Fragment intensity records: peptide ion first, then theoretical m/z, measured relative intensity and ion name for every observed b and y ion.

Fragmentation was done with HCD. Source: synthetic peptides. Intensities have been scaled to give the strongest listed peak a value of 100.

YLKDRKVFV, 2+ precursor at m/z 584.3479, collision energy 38
118.086 8 y1
265.155 33 y2
446.274 13 y7 2+
452.274 26 b7 2+
502.816 15 y8 2+
525.808 24 b8 2+
648.419 18 y5
763.446 42 y6
804.473 20 b6
891.541 100 y7
1004.625 19 y8

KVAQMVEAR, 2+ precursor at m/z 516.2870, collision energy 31
175.119 7 y1
228.171 9 b2
246.156 23 y2
299.208 3 b3
375.199 4 y3
474.267 10 y4
558.307 1 b5
605.308 17 y5
733.366 18 y6
786.418 6 b7
804.403 100 y7
903.472 41 y8

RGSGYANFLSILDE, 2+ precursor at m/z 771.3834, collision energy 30
148.060 35 y1
214.130 1 b2
263.087 100 y2
301.162 2 b3
353.667 10 b7 2+
376.171 51 y3
427.201 60 b8 2+
483.743 25 b9 2+
489.255 7 y4
521.247 12 b5
527.259 41 b10 2+
576.288 6 y5
583.801 2 b11 2+
592.284 15 b6
640.343 1 b12 2+
689.372 2 y6
706.327 56 b7
853.395 54 b8
950.483 1 y8
966.479 50 b9
1053.511 61 b10
1166.595 72 b11
1279.679 22 b12
1394.706 5 b13

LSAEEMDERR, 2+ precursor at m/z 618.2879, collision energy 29
175.119 71 y1
201.123 44 b2
331.220 80 y2
353.669 21 y5 2+
401.203 15 b4
418.190 72 y6 2+
460.263 90 y3
482.711 9 y7 2+
518.230 57 y8 2+
530.246 7 b5
561.746 100 y9 2+
575.290 7 y4
706.330 17 y5
776.313 30 b7
835.373 15 y6
905.356 15 b8
1061.457 36 b9

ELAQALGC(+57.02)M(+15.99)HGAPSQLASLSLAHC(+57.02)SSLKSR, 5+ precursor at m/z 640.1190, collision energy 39
175.119 100 y1
243.134 41 b2
262.151 31 y2
314.171 17 b3
339.201 5 y6 2+
390.246 11 y3
419.216 7 y7 2+
442.230 5 b4
487.745 68 y8 2+
503.330 5 y4
506.268 5 y14 3+
513.267 11 b5
523.264 37 y9 2+
579.806 15 y10 2+
590.362 13 y5
623.322 51 y11 2+
628.282 7 b12 2+
677.394 41 y6
679.864 15 y12 2+
720.324 5 b14 2+
723.380 50 y13 2+
758.899 38 y14 2+
837.425 76 y7
971.512 8 y18 2+
974.484 61 y8
976.472 9 b19 2+
1045.521 40 y9
1158.605 9 y10
1245.637 11 y11
1358.721 6 y12

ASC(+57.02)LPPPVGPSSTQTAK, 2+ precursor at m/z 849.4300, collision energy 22
147.113 1 y1
218.150 1 y2
319.107 13 b3
319.198 1 y3
432.191 13 b4
529.244 6 b5
536.785 1 y11 2+
585.312 2 y12 2+
626.297 1 b6
633.838 100 y13 2+
690.380 3 y14 2+
770.395 1 y15 2+
819.421 2 y8
822.418 3 b8
876.442 6 y9
879.439 2 b9
1072.563 3 y11
1169.616 12 y12
1266.669 48 y13
1379.753 1 y14
1551.747 1 b16

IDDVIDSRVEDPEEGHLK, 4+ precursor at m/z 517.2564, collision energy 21
147.113 12 y1
229.118 59 b2
260.197 6 y2
344.145 16 b3
405.211 93 y7 2+
443.214 23 b4
454.277 8 y4
462.725 5 y8 2+
465.900 55 y12 3+
504.243 11 y13 3+
507.267 5 b9 2+
541.937 48 y14 3+
574.960 20 y15 3+
583.320 17 y5
613.302 91 y16 3+
629.302 29 b11 2+
651.645 100 y17 3+
671.325 11 b6
698.347 13 y12 2+
712.362 5 y6
755.860 46 y13 2+
812.402 74 y14 2+
861.936 10 y15 2+

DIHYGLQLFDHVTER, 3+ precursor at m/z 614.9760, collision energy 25
175.119 6 y1
229.118 2 b2
321.172 15 y5 2+
366.177 40 b3
378.685 3 y6 2+
405.209 10 y3
414.206 7 b7 2+
452.220 9 y7 2+
504.278 7 y4
508.762 2 y8 2+
529.241 14 b4
572.791 7 y9 2+
586.262 2 b5
629.333 3 y10 2+
641.337 10 y5
657.844 59 y11 2+
670.325 7 b11 2+
699.346 3 b6
719.859 6 b12 2+
739.375 100 y12 2+
756.363 18 y6
807.905 26 y13 2+
827.405 9 b7
834.904 2 b14 2+
903.432 14 y7
940.489 10 b8
1016.516 8 y8
1202.584 3 b10

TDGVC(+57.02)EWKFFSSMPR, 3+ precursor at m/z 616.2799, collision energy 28
175.119 3 y1
217.082 30 b2
272.172 8 y2
274.103 24 b3
362.676 2 y6 2+
373.172 6 b4
403.212 5 y3
490.244 16 y4
500.258 9 y8 2+
533.202 2 b5
562.247 2 b9 2+
577.276 39 y5
593.297 13 y9 2+
657.819 8 y10 2+
724.345 30 y6
737.834 96 y11 2+
787.368 14 y12 2+
815.879 100 y13 2+
848.324 3 b7
871.413 32 y7
873.392 36 y14 2+
976.419 3 b8
999.508 9 y8
1123.488 4 b9
1185.587 5 y9

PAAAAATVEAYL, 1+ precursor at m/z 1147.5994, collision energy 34
169.097 30 b2
240.134 88 b3
295.165 4 y2
311.171 100 b4
382.208 96 b5
453.246 59 b6
554.293 29 b7
594.313 1 y5
653.362 6 b8
782.404 13 b9
853.441 4 b10